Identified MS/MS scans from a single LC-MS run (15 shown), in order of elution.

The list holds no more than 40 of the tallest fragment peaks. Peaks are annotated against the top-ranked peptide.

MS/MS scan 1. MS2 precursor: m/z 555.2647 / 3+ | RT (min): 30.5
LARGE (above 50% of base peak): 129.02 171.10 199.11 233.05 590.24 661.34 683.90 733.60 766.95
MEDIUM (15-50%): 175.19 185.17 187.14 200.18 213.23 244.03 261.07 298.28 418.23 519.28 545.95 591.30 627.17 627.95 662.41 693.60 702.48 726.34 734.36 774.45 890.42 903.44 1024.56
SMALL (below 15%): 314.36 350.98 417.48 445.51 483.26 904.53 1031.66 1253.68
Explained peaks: 175.19 = y1; 519.28 = y4; 590.24 = y5; 661.34 = y6; 774.45 = y7; 903.44 = y8; 1031.66 = y9; 702.48 = y12++; 766.95 = y13++; 261.07 = b2; 890.42 = b7; 445.51 = b7++; 244.03 = b2-NH3; 233.05 = a2; 591.30 = y5 13C; 662.41 = y6 13C; 904.53 = y8 13C
Proposed peptide: MEENEKELAACQLR
Certainty: good, 90%
Other contenders: -

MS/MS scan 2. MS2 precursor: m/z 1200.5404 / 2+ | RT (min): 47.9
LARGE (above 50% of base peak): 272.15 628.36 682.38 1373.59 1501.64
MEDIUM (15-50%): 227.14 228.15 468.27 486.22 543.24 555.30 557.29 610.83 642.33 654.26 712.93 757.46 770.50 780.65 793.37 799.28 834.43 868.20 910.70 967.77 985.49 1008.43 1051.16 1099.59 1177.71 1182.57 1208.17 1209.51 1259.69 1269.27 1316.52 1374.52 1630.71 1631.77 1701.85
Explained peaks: 272.15 = y2; 468.27 = y4; 555.30 = y5; 642.33 = y6; 757.46 = y7; 1099.59 = y10; 1259.69 = y12; 1316.52 = y13; 1373.59 = y14; 1501.64 = y15; 1630.71 = y16; 1701.85 = y17; 228.15 = b2; 486.22 = b4; 557.29 = b5; 628.36 = b6; 770.50 = b8; 682.38 = b7-NH3; 1374.52 = y14 13C
Proposed peptide: NLEEAAAAEQGGGCDQVDSSPVPR
Certainty: good, 90%
Other contenders: -

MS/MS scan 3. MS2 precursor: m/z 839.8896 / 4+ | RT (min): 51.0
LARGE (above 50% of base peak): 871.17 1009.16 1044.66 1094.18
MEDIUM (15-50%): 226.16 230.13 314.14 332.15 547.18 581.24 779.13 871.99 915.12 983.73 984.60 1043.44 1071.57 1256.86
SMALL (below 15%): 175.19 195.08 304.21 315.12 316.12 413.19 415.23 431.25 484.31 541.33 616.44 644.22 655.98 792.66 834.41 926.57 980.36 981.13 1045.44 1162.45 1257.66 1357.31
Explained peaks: 175.19 = y1; 1071.57 = y9; 779.13 = y13++; 871.17 = y15++; 581.24 = y15+++; 983.73 = y17++; 1256.86 = y23++; 1357.31 = y25++; 1043.44 = y29+++; 230.13 = b2; 644.22 = b6
Proposed peptide: TQPSMVSNPGSCSDPQPSPEMKPHSYLDAIR
Certainty: good, 90%
Other contenders: -

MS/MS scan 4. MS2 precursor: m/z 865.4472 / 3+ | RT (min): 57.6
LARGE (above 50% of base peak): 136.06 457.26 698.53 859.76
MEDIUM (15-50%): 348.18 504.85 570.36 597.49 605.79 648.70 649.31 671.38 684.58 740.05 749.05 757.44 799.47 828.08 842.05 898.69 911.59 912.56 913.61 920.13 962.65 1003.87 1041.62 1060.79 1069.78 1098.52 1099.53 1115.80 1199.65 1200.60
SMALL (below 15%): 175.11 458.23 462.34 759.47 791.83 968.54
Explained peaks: 175.11 = y1; 457.26 = y4; 570.36 = y5; 671.38 = y6; 799.47 = y7; 912.56 = y8; 1098.52 = y9; 1199.65 = y10; 757.44 = b7; 504.85 = b10++; 597.49 = b12++; 648.70 = b13++; 698.53 = b14++; 749.05 = b15++; 842.05 = b16++; 898.69 = b17++; 962.65 = b18++; 1069.78 = b20++; 1060.79 = b20-H2O++; 859.76 = prec-H2O+++; 458.23 = y4 13C; 913.61 = y8 13C; 1099.53 = y9 13C; 1200.60 = y10 13C
Proposed peptide: RAVTTLDGHGGQCVTWLQTLPQGR
Certainty: good, 90%
Other contenders: -

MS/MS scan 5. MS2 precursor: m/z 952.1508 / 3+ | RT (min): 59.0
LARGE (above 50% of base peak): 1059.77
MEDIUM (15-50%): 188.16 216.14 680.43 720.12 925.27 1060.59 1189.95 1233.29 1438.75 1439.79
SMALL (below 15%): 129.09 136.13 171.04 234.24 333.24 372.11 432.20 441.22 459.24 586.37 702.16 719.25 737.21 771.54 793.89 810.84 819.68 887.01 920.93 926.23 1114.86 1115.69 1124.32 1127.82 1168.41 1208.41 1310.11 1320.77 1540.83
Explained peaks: 234.24 = y2; 333.24 = y3; 432.20 = y4; 1438.75 = y15; 819.68 = y17++; 925.27 = y19++; 1059.77 = y22++; 1124.32 = y23++; 1189.95 = y24++; 1233.29 = y25++; 737.21 = b7; 129.09 = y1-H2O; 372.11 = b4-H2O; 459.24 = b5-H2O; 719.25 = b7-H2O; 188.16 = a2; 216.14 = b2 or y2-H2O; 720.12 = y15++ or b7-NH3; 1439.79 = y15 13C
Proposed peptide: NTSSSMEPTAPLVTPPPKGGGDMAVVVSK
Certainty: good, 90%
Other contenders: -

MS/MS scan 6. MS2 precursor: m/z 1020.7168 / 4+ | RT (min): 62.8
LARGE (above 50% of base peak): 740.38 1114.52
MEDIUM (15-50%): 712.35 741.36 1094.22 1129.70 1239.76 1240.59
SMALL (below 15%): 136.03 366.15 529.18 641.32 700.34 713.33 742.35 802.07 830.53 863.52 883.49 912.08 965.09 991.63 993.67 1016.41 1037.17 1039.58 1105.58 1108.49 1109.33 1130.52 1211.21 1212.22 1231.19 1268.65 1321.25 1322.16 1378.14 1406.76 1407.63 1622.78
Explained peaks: 883.49 = y15++; 965.09 = y16++; 993.67 = y17++; 1037.17 = y18++; 1094.22 = y19++; 1129.70 = y20++; 1211.21 = y21++; 1239.76 = y22++; 1321.25 = y23++; 1378.14 = y24++; 1406.76 = y25++; 1114.52 = y30+++; 641.32 = b7; 740.38 = b8; 991.63 = b11; 1105.58 = b12; 1268.65 = b13; 802.07 = b16++; 830.53 = b17++; 912.08 = b18++; 700.34 = y6-H2O; 712.35 = a8; 1108.49 = y30-H2O+++ or y30-NH3+++; 1016.41 = prec-H2O++++; 136.03 = imm(Y); 741.36 = b8 13C
Proposed peptide: RAGLGEGVPPGNYGNYGYANSGYSACEEENERLTESLR
Certainty: good, 90%
Other contenders: -

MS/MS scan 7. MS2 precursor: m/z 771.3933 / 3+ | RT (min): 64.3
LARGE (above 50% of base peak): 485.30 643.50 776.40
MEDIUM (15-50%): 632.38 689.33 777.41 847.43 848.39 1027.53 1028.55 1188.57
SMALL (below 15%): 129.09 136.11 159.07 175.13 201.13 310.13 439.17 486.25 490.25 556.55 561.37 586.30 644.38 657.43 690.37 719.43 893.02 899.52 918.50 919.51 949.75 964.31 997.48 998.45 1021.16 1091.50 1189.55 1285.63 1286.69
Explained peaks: 175.13 = y1; 490.25 = y4; 561.37 = y5; 632.38 = y6; 719.43 = y7; 776.40 = y8; 847.43 = y9; 1091.50 = y11; 1188.57 = y12; 1285.63 = y13; 643.50 = y13++; 129.09 = b2++; 657.43 = b5; 899.52 = b7; 1027.53 = b8; 159.07 = imm(W); 777.41 = y8 13C; 848.39 = y9 13C; 1189.55 = y12 13C
Proposed peptide: KQIWTLEQPPDEAGSAAVCLR
Certainty: good, 90%
Other contenders: -

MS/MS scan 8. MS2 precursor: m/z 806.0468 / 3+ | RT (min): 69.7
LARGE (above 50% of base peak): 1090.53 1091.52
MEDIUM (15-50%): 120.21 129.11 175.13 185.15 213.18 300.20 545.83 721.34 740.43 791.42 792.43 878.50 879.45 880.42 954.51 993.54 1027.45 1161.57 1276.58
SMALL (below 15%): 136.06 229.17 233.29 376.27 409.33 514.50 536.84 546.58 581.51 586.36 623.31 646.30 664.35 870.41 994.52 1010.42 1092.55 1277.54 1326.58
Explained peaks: 175.13 = y1; 409.33 = y3; 623.31 = y5; 791.42 = y7; 878.50 = y8; 993.54 = y9; 1090.53 = y10; 545.83 = y10++; 1161.57 = y11; 581.51 = y11++; 1276.58 = y12; 646.30 = b6; 880.42 = b8; 1027.45 = b9; 514.50 = b9++; 1326.58 = b12; 1010.42 = b9-NH3; 120.21 = imm(F); 136.06 = imm(Y); 792.43 = y7 13C; 879.45 = y8 13C; 994.52 = y9 13C; 1091.52 = y10 13C; 1277.54 = y12 13C
Proposed peptide: NCDKGQSFFIDAPDSPATLAYR
Certainty: good, 90%
Other contenders: -

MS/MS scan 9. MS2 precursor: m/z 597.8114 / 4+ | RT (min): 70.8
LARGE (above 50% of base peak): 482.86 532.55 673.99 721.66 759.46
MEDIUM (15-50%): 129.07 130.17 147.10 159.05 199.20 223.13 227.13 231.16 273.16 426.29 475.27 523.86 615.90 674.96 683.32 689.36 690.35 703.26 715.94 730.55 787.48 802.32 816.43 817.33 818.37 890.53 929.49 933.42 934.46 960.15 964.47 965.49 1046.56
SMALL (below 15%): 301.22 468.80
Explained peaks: 147.10 = y1; 690.35 = y6; 933.42 = y8; 1046.56 = y9; 523.86 = y9++; 673.99 = y11++; 730.55 = y12++; 960.15 = y16++; 683.32 = y17+++; 721.66 = y18+++; 759.46 = y19+++; 227.13 = b2; 816.43 = b7; 929.49 = b8; 129.07 = y1-H2O; 199.20 = a2; 159.05 = imm(W); 817.33 = b7 13C
Proposed peptide: ILDKCNEIINWLDKNQTAEK
Certainty: good, 90%
Other contenders: -

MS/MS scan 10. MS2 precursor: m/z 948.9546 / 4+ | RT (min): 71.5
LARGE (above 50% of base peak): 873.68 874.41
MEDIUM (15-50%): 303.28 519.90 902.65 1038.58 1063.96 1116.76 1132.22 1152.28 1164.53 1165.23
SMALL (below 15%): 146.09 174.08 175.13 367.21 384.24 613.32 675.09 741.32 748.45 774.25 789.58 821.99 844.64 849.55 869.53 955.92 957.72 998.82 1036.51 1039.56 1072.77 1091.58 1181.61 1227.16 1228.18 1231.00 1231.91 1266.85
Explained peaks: 175.13 = y1; 303.28 = y2; 1038.58 = y10; 519.90 = y10++; 741.32 = y15++; 789.58 = y16++; 902.65 = y18++; 955.92 = y27+++; 998.82 = y28+++; 1036.51 = y29+++; 174.08 = b1; 874.41 = b15++; 146.09 = a1; 1164.53 = y33+++ or b33+++; 1039.56 = y10 13C
Proposed peptide: [+42.0106]-MEPPSCIQDEPFPHPLEPEPGVSAQPGPGKPSDKR
Certainty: good, 90%
Other contenders: -

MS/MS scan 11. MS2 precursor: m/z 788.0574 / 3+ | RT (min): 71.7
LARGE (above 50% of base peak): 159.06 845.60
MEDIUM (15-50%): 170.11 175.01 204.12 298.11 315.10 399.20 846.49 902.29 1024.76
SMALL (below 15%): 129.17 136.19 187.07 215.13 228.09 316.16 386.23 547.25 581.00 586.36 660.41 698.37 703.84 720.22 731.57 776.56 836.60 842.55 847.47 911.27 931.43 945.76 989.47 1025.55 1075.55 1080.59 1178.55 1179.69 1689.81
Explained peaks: 175.01 = y1; 547.25 = y4; 660.41 = y5; 731.57 = y6; 1075.55 = y9; 1178.55 = y10; 703.84 = y12++; 1689.81 = y15; 902.29 = y16++; 945.76 = y17++; 989.47 = y18++; 1024.76 = y19++; 315.10 = b2; 386.23 = b3; 399.20 = y3-NH3; 581.00 = y10-H2O++; 836.60 = y15-H2O++; 298.11 = b2-NH3; 845.60 = y15++ or y7; 159.06 = imm(W); 1179.69 = y10 13C
Proposed peptide: WQASSLPADDLCTENAIMLKR
Certainty: good, 90%
Other contenders: -

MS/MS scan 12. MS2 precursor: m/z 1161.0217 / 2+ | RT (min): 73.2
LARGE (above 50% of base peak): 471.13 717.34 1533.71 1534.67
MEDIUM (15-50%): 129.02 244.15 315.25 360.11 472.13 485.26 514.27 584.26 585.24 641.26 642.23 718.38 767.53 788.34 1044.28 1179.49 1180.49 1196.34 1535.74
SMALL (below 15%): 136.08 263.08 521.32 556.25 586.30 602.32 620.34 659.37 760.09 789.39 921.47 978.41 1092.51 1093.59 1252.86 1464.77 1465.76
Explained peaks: 244.15 = y2; 315.25 = y3; 620.34 = y6; 717.34 = y7; 921.47 = y9; 978.41 = y10; 1092.51 = y11; 1179.49 = y12; 1533.71 = y15; 767.53 = y15++; 602.32 = b5; 659.37 = b6; 788.34 = b7; 129.02 = y1-H2O; 471.13 = b4-H2O; 584.26 = b5-H2O; 641.26 = b6-H2O; 472.13 = b4-H2O 13C; 642.23 = b6-H2O 13C; 718.38 = y7 13C; 789.39 = b7 13C; 1534.67 = y15 13C
Proposed peptide: EPFDLGEPEQSNGGFPCTTAPK
Certainty: good, 90%
Other contenders: -

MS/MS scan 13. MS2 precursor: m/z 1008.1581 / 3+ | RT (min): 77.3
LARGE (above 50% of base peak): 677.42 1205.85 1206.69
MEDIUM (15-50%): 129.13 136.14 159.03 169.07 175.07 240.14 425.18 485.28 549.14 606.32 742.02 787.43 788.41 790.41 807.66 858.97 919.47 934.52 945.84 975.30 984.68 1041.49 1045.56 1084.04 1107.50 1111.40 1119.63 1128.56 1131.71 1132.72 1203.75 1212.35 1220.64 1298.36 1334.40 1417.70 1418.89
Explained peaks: 175.07 = y1; 606.32 = y5; 677.42 = y6; 790.41 = y7; 919.47 = y8; 1119.63 = y10; 1220.64 = y11; 1205.85 = y22++; 1298.36 = y24++; 1417.70 = y27++; 945.84 = y27+++; 485.28 = b6
Proposed peptide: STPAAGQPPHLTSAQDQDTISELASCLQR
Certainty: good, 90%
Other contenders: -

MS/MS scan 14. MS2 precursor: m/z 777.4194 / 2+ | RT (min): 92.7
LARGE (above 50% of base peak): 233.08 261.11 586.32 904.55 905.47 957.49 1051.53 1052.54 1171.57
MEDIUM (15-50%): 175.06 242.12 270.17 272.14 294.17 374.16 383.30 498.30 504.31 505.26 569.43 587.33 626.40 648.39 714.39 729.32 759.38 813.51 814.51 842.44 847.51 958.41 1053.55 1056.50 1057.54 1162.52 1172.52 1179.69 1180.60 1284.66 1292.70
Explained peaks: 175.06 = y1; 272.14 = y2; 569.43 = y5; 626.40 = y6; 729.32 = y7; 842.44 = y8; 957.49 = y9; 1056.50 = y10; 1171.57 = y11; 586.32 = y11++; 1284.66 = y12; 270.17 = b3; 383.30 = b4; 498.30 = b5; 242.12 = a3; 958.41 = y9 13C; 1057.54 = y10 13C; 1172.52 = y11 13C
Proposed peptide: VGILDVDLCGPSIPR
Certainty: good, 90%
Other contenders: -

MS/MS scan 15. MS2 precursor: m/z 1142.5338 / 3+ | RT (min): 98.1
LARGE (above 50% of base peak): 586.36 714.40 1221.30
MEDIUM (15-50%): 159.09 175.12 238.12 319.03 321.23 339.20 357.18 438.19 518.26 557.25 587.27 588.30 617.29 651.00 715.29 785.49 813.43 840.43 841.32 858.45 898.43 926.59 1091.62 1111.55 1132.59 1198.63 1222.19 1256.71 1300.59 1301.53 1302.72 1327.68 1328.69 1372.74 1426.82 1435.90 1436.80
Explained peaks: 175.12 = y1; 321.23 = y5++; 898.43 = y8; 1132.59 = y10; 1300.59 = y12; 651.00 = y12++; 586.36 = y17+++; 1221.30 = y24++; 1256.71 = y25++; 557.25 = b6; 438.19 = b5-H2O; 1111.55 = a12; 357.18 = y6++ or a4; 159.09 = imm(W); 1301.53 = y12 13C
Proposed peptide: [+42.0106]-SAPSATPIFAPGENCSPAWGAAPAAYDAADTHLR
Certainty: good, 90%
Other contenders: -

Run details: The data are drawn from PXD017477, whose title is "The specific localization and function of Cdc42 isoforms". The analysed material came from Homo sapiens. Experimental condition: strain: HEK; material: cell lysate; extract: GFP-Trap immunoprecipitation, on-bead trypsin/LysC digest; time: 2 days after transfection. The sample was digested using trypsin. Tandem mass spectra were obtained on Orbitrap Fusion by means of HCD fragmentation. Expect fragment mass errors of up to 0.5 m/z.